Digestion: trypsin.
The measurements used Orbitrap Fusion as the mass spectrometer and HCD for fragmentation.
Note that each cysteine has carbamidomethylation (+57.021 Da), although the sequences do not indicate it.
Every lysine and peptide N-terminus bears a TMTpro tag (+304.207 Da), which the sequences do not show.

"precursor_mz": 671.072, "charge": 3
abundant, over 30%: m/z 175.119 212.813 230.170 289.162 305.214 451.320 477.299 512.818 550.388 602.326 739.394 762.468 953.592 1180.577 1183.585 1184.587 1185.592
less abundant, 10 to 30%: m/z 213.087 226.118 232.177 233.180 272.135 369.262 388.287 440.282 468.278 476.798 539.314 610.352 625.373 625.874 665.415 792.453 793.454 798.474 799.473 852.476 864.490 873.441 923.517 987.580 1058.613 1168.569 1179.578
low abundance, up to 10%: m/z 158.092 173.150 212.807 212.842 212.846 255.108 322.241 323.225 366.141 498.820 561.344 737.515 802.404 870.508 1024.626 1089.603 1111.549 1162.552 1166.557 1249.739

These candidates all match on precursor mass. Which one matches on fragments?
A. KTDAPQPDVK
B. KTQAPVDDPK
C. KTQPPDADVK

The answer is A, KTDAPQPDVK. Matched b and y fragment ions: 15 for A, 3 for B and 5 for C.

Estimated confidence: 99%
Ion assignments:
451.320: y1
550.388: y2
665.415: y3
762.468: y4
987.580: y6
1058.613: y7
737.515: b1
369.262: b1++
953.592: b3
477.299: b3++
1024.626: b4
512.818: b4++
561.344: b5++
1249.739: b6
625.373: b6++
305.214: cleaved tag
625.874: b6++ isotope
Likely interfering peptide: YAAEIAENR (2+, m/z 670.86): y1 175.119, y2 289.162, b2 539.314, y5 602.326, b3 610.352, b4 739.394, y7 802.404, b5 852.476, y8 873.441, b6 923.517